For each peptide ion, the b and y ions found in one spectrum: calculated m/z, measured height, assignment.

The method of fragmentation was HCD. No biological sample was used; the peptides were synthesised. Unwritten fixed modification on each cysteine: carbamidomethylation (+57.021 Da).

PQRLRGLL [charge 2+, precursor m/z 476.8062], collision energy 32
132.102/100 y1
226.119/41 b2
245.186/10 y2
326.206/73 b5²⁺
354.717/43 b6²⁺
382.220/31 b3
411.259/51 b7²⁺
428.280/39 y7²⁺
458.309/14 y4
571.393/65 y5
727.494/12 y6
821.510/31 b7

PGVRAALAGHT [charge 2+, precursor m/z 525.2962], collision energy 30
120.066/6 y1
155.081/1 b2
254.150/2 b3
257.124/19 y2
314.146/9 y3
385.183/5 y4
397.238/5 b9²⁺
410.251/2 b4
465.767/63 b10²⁺
476.770/2 y10²⁺
498.267/1 y5
552.325/4 b6
640.341/2 y7
665.409/10 b7
736.446/25 b8
793.468/100 b9
930.527/2 b10

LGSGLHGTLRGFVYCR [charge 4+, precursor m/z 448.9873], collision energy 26
171.113/3 b2
455.900/12 y11³⁺
493.594/2 y12³⁺
512.602/7 y13³⁺
535.782/1 y8²⁺
541.612/22 y14³⁺
560.619/100 y15³⁺
586.306/2 y9²⁺
614.816/23 y10²⁺
683.346/19 y11²⁺
739.888/1 y12²⁺
768.399/3 y13²⁺
801.371/1 y6

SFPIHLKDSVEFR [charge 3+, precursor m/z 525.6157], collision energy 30
175.119/6 y1
235.108/14 b2
322.187/10 y2
348.197/8 b6²⁺
440.730/2 y7²⁺
451.230/8 y3
497.272/5 y8²⁺
550.298/4 y4
565.801/51 y9²⁺
622.343/10 y10²⁺
627.330/7 b11²⁺
637.330/13 y5
670.870/100 y11²⁺
752.357/18 y6
880.452/14 y7
993.536/9 y8
1130.595/3 y9

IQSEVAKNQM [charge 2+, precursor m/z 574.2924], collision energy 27
150.058/5 y1
242.150/67 b2
278.117/3 y2
329.182/10 b3
392.160/5 y3
435.738/1 b8²⁺
458.225/5 b4
499.767/5 b9²⁺
517.750/8 y9²⁺
520.255/18 y4
557.293/8 b5
591.292/30 y5
628.330/3 b6
690.360/19 y6
756.425/1 b7
819.403/11 y7
870.468/5 b8
906.435/100 y8
998.527/3 b9
1034.494/4 y9